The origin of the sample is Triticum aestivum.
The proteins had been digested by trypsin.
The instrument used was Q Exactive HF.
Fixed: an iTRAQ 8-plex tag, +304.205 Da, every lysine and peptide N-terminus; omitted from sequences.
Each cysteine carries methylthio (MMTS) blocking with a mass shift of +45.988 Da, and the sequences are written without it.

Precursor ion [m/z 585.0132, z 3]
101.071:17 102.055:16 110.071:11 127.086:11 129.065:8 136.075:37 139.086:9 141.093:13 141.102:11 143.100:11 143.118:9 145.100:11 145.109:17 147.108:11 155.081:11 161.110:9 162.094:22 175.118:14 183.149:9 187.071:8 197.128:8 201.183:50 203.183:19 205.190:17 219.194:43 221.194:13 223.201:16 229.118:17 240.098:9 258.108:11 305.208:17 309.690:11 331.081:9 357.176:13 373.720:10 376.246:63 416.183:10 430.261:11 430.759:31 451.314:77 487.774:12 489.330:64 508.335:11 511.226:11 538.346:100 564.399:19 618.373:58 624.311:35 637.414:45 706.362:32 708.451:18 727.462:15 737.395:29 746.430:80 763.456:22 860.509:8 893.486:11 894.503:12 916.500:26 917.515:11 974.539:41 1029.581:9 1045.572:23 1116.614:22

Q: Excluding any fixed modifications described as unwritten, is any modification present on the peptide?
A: None.

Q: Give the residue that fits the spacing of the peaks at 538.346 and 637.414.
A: The separation is 99.068, consistent with valine (V) at residue mass 99.068.

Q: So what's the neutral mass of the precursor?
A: Neutral mass = 3 × (m/z − 1.00728) = 1752.018 Da.

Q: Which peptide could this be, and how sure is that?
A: ALEQLDAAVSK
Certainty: high, 99%
Other contenders: nothing close

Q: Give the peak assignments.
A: 101.071: immonium Q, 102.055: immonium E, 187.071: internal-DA, 229.118: internal-LD, 240.098: internal-EQ-H2O, 258.108: internal-EQ, 305.208: cleaved tag, 357.176: internal-QLD, 376.246: b1, 451.314: y1, 489.330: b2, 538.346: y2, 618.373: b3, 637.414: y3, 708.451: y4, 746.430: b4, 894.503: y6, 974.539: b6, 1045.572: b7, 1116.614: b8

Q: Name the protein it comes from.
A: Superoxide dismutase (SOD3.2, A0A3B6B7I2), residues 70 to 80; it is shared, with other genes numbering 7.

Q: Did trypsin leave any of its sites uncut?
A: There are none.

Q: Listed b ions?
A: b1, b2, b3, b4, b6, b7 and b8.

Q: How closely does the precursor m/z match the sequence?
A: Since the calculated m/z is 585.0154, the error works out to -3.7 ppm.